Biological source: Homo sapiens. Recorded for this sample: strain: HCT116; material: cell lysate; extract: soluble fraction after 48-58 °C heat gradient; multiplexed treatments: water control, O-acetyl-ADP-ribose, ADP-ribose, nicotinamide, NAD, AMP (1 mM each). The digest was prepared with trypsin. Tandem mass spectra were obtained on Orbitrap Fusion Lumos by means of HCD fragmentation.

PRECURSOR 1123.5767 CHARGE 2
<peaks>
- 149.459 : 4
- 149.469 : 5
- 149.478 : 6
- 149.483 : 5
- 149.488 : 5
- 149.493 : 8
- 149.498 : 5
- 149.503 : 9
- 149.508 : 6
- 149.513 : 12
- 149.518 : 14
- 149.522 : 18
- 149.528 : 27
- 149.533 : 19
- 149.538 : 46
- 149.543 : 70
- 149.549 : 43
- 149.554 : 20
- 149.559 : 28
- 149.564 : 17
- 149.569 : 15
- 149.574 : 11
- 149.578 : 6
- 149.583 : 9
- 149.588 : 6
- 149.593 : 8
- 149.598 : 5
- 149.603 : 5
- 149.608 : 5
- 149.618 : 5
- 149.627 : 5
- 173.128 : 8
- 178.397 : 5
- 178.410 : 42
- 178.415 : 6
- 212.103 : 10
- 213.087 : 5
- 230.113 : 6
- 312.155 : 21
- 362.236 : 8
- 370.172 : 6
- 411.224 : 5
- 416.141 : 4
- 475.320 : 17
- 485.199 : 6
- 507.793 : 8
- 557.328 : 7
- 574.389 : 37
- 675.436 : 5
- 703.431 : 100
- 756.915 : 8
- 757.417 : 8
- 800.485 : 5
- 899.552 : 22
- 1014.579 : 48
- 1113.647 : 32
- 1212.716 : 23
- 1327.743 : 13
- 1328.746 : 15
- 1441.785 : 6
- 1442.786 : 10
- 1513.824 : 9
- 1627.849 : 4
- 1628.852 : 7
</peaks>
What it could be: {"(+304.21)-GLVEPVDVVDNADGTQTVN": "very high"}
Modified residues: a TMTpro tag on the N-terminus; Precursor error: -0.5 ppm; Intensity explained: 39%; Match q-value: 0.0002; From protein: Filamin-A (FLNA, P21333); Peptide ends: one end was not made by the enzyme
Labelled peaks: 312.155 -> int(PVD), 362.236 -> b1, 411.224 -> int(PVDV), 416.141 -> int(DNAD), 475.320 -> b2, 574.389 -> b3, 675.436 -> a4, 703.431 -> b4, 800.485 -> b5, 899.552 -> b6, 1014.579 -> b7, 1113.647 -> b8, 1212.716 -> b9, 1327.743 -> b10, 1328.746 -> b10 13C, 1441.785 -> b11, 1627.849 -> b13, 1628.852 -> b13 13C